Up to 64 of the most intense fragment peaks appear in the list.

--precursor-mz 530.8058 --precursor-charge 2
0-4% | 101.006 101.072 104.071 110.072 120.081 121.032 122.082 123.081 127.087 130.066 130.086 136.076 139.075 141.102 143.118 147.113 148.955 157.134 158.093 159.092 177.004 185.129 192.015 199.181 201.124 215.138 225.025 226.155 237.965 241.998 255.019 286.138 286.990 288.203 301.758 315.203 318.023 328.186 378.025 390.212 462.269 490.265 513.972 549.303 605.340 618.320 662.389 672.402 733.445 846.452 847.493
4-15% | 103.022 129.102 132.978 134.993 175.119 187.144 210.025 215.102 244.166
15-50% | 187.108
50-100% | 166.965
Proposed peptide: DVLALSFAPK
Match probability: 99%
Mods: none; Elemental formula: C50H81N11O14; Monoisotopic mass: 1059.5964 Da; Intensity explained: 20%; Backbone bonds with an ion: 8 of 9; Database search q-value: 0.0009; Order not fixed by the main ion series: D1-V2
Labelled peaks:
  120.081 immonium F
  129.102 y1-H2O
  130.086 y1-NH3
  147.113 y1
  187.108 a2
  215.102 b2
  226.155 y2-H2O
  244.166 y2
  315.203 y3
  328.186 b3
  462.269 y4
  549.303 y5
  662.389 y6

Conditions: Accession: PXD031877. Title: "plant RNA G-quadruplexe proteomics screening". The sample comes from Arabidopsis thaliana. Conditions of this sample: material: 7-day-old seedling lysate. Digestion of the proteins employed trypsin. Measured on Q Exactive HF-X.